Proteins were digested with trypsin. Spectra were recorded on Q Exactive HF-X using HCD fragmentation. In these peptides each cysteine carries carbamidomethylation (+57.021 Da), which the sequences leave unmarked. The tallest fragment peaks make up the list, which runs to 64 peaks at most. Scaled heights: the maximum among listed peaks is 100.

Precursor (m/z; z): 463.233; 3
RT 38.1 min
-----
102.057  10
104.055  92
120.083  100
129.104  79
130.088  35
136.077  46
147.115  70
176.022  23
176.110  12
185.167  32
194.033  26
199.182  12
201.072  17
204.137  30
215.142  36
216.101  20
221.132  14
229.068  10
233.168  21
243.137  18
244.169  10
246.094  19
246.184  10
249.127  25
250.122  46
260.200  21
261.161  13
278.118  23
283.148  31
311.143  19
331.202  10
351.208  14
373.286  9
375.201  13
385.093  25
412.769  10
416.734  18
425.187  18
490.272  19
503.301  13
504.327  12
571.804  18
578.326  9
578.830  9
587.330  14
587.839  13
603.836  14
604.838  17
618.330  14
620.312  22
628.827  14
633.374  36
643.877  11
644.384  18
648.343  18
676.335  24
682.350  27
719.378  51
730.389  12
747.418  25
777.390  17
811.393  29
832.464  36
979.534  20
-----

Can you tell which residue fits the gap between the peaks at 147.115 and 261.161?
The match is asparagine (N): gap 114.046, residue mass 114.043.

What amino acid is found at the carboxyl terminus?
Residue: lysine (K).

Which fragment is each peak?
{"y1 +K": 147.115, "y2 +N": 261.161, "y3 +N": 375.201, "y4 +K": 503.301, "y5 +D": 618.330, "y6 +T": 719.378, "y7 +I": 832.464, "y7 2+": 416.734, "y8 +F": 979.534, "y8 2+": 490.272, "y9 2+ +Y": 571.804, "y10 2+ +N": 628.827, "b2 +MN": 246.094, "y1-H2O": 129.104, "y1-NH3": 130.088, "y10-NH3 2+": 620.312, "b2-NH3": 229.068, "internal-NYF": 425.187, "imm(M)": 104.055, "imm(F)": 120.083, "imm(Y)": 136.077}

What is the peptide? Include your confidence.
MNYFITDKNNK
Confidence: 0.99

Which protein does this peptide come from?
Phospholipase (RAK27_09735, A0AAW9K397, Carnobacterium maltaromaticum), residues 1 to 11.

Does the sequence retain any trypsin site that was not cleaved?
Missed cleavages: 1; C-terminal to K8.

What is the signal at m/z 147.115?
That peak, m/z 147.115, is y1: the last residue (K), charge 1+.